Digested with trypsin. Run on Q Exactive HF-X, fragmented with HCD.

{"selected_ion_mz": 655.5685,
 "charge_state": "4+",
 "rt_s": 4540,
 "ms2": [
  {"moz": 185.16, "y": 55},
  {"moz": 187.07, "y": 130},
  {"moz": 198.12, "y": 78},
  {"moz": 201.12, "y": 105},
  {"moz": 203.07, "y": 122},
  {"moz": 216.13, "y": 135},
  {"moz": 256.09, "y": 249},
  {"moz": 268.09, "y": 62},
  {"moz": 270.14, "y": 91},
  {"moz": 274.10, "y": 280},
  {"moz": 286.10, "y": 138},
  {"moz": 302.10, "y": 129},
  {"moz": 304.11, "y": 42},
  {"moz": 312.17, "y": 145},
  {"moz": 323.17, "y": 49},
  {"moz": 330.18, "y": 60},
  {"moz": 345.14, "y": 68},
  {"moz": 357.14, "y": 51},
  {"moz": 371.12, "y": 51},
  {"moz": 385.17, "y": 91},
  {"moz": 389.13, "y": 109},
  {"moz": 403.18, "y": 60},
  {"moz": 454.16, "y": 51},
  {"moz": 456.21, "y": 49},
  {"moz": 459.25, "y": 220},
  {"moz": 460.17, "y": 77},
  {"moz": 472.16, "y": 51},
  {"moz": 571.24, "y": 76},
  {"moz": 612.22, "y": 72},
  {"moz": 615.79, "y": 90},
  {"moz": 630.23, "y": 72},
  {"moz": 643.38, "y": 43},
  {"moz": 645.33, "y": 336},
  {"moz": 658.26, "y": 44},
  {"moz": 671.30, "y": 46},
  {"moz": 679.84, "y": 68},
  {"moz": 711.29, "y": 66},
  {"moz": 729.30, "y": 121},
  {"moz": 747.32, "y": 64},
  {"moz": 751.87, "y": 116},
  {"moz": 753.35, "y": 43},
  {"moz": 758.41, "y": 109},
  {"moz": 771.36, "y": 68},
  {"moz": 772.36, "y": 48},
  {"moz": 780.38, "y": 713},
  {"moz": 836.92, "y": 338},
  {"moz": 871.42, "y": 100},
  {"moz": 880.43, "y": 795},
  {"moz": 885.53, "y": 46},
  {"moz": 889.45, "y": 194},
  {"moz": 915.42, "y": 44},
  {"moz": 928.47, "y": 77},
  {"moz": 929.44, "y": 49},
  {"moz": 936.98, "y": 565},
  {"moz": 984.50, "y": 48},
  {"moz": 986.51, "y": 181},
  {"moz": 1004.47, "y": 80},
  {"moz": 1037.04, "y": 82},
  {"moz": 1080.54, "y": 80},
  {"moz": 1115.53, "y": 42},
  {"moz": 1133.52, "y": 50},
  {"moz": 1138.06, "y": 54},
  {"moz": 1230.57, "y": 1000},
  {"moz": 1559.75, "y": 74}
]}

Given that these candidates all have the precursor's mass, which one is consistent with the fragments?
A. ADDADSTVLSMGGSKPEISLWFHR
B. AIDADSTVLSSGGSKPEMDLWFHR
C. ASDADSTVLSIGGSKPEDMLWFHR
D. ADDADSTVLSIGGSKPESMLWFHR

The answer is ASDADSTVLSIGGSKPEDMLWFHR, option C. How many b and y ions does each candidate match? 7 for A, 13 for B, 24 for C and 8 for D.

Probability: 99%
Peak identities:
459.25 → y3
645.33 → y4
323.17 → y4++
758.41 → y5
889.45 → y6
1004.47 → y7
1133.52 → y8
1230.57 → y9
615.79 → y9++
679.84 → y10++
751.87 → y12++
1559.75 → y13
780.38 → y13++
836.92 → y14++
880.43 → y15++
936.98 → y16++
986.51 → y17++
1037.04 → y18++
1080.54 → y19++
1138.06 → y20++
274.10 → b3
345.14 → b4
460.17 → b5
747.32 → b8
771.36 → y13-H2O++
871.42 → y15-H2O++
928.47 → y16-NH3++
256.09 → b3-H2O
630.23 → b7-H2O
729.30 → b8-H2O
187.07 → int. DA
198.12 → int. SK-H2O
201.12 → int. TV
203.07 → int. SD
216.13 → int. SK
286.10 → int. DST-H2O
302.10 → int. DAD
304.11 → int. DST
330.18 → int. GGSK
389.13 → int. SDAD
403.18 → int. DSTV